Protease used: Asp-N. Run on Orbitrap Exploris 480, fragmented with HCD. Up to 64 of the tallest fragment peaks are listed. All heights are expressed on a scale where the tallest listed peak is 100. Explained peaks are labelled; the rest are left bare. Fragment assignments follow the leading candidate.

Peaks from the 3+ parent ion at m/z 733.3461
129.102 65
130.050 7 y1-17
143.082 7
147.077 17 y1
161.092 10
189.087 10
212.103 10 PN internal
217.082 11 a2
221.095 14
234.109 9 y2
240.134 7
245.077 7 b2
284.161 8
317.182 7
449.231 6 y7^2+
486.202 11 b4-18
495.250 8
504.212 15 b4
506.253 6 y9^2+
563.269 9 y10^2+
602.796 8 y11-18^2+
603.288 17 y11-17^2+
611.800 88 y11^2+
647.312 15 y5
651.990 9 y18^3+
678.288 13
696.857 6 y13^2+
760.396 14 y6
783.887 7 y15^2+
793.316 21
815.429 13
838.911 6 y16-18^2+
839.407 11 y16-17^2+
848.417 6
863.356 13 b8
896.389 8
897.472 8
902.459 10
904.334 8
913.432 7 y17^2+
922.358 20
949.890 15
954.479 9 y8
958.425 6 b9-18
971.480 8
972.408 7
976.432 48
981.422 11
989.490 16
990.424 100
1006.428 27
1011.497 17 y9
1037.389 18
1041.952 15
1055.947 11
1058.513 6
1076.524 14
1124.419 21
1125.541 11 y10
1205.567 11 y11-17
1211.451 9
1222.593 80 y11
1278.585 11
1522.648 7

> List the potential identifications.
#1 DEKMQSSGIPNGGHIRQESQ: secure, 99%